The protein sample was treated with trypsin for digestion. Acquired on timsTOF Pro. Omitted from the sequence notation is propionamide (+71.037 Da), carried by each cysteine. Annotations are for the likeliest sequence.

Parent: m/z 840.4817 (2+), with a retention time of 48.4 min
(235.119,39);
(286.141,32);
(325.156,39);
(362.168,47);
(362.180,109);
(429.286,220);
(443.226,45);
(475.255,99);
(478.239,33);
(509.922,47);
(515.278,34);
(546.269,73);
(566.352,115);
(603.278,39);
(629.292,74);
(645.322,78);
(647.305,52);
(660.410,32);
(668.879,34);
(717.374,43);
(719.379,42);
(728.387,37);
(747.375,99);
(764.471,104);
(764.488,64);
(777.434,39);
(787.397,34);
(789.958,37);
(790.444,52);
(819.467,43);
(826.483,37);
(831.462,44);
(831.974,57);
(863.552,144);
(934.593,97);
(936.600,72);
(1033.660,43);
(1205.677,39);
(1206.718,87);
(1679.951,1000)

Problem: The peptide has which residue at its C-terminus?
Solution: Lysine, K.

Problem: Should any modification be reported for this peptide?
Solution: No, nothing to report.

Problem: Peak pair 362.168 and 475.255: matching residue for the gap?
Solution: Taking the difference yields 113.087, in agreement with leucine or isoleucine (L/I), residue mass 113.084.

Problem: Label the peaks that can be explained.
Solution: 429.286 [y4] | 566.352 [y5] | 764.471 [y7] | 863.552 [y8] | 934.593 [y9] | 1033.660 [y10] | 1205.677 [y12] | 789.958 [y15++] | 362.168 [b3] | 475.255 [b4] | 647.305 [b6] | 629.292 [b6-H2O] | 831.462 [prec-H2O++] | 831.974 [prec-NH3++] | 1679.951 [prec] | 286.141 [int LGD]

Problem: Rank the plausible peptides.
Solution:
- TPYLGDVAVVVHPGKK: 99%

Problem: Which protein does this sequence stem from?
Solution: Dihydropyrimidinase-related protein 5 (DPYSL5, Q9BPU6), residues 490 to 505.